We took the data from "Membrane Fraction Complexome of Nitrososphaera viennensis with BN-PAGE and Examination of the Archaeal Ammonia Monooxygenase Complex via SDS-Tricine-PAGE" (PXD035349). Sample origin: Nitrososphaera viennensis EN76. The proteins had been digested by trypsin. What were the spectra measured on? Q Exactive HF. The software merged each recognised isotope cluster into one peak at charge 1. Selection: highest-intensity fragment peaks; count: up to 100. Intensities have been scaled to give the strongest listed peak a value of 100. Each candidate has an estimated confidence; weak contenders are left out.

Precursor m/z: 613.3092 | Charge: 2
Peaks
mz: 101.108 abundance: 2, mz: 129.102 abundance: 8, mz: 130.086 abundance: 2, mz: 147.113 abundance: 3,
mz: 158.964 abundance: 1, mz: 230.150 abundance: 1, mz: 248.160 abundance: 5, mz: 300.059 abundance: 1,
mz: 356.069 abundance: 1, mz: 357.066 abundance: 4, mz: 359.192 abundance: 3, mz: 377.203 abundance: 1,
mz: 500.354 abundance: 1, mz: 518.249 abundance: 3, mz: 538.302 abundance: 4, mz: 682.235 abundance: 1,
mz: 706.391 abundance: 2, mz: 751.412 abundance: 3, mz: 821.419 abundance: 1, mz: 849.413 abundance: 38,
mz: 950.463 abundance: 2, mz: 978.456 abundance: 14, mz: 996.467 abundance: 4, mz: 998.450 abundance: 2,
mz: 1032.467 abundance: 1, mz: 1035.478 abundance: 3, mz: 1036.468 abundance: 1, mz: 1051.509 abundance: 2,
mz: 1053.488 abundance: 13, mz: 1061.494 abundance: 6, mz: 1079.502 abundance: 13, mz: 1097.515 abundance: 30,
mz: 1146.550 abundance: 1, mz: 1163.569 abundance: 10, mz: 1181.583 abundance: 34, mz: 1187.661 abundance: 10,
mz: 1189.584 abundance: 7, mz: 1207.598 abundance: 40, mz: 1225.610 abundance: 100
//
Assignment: KVIAANVDETK with a calcium ion in place of two protons (+37.947 Da); the site is not settled (highly likely, 90%)
Protein match: ABC uptake transporter, substrate-binding protein (NVIE_024150, A0A060HND3)
Residues: 265-275
Species: Nitrososphaera viennensis
Assigned peaks: a1 = 101.108, y1-H2O = 129.102, y1-NH3 = 130.086, y1 = 147.113, y2-H2O = 230.150, y2 = 248.160, y3-H2O = 359.192, y3 = 377.203, a8 = 821.419, b8 = 849.413, a9 = 950.463, b9 = 978.456, y9 = 998.450, a10 = 1051.509, b10-H2O = 1061.494, b10 = 1079.502, y10 = 1097.515, parent = 1225.610